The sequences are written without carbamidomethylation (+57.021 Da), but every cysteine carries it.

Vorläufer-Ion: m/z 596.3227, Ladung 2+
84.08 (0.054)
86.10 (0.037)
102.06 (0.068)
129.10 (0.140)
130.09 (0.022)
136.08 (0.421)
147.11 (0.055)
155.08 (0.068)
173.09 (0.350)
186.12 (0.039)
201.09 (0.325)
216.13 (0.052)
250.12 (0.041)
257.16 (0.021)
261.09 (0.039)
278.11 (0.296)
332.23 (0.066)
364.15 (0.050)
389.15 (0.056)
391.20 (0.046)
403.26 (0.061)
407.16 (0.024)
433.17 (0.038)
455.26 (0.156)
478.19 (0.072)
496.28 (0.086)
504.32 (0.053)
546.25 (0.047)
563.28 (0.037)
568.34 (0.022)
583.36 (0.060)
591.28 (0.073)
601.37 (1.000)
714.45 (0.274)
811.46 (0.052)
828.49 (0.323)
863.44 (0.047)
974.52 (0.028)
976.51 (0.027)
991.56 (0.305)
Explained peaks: 147.11 = y_1+ | 332.23 = y_3+ | 403.26 = y_4+ | 504.32 = y_5+ | 601.37 = y_6+ | 714.45 = y_7+ | 828.49 = y_8+ | 991.56 = y_9+ | 496.28 = y_9++ | 201.09 = b_2+ | 364.15 = b_3+ | 478.19 = b_4+ | 591.28 = b_5+ | 129.10 = y_1-H2O+ | 130.09 = y_1-NH3+ | 583.36 = y_6-H2O+ | 811.46 = y_8-NH3+ | 974.52 = y_9-NH3+ | 173.09 = a_2+ | 563.28 = a_5+ | 186.12 = int GK | 250.12 = int YN-CO | 257.16 = int AGK | 278.11 = int YN | 389.15 = int EYN-H2O | 391.20 = int YNL | 407.16 = int EYN | 455.26 = int PTAGK | 84.08 = immonium K-NH3 | 86.10 = immonium L/I | 102.06 = immonium E | 136.08 = immonium Y
First choice: AEYNLPTAGKK
P(correct): 0.99
Lower-ranked matches: none in contention
Modifications: none
Formula: C53H86N14O17
Intensity explained: 93%
Bonds covered: 8 of 10
Protein: Glutamate synthase [NADH] (SMACR_02431, A0A8S8ZNE8)
Location: 1572-1582
Residues the ladder does not order: A1-E2, G9-K10

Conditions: The sample was obtained from Sordaria macrospora. Recorded for this sample: strain: R19027 (wild type); genotype: wild type; genome: PRJNA391581; material: mycelium; time: 7 days; medium: BMM liquid medium; method: trypsin digestion, pH 8. The digestion used trypsin.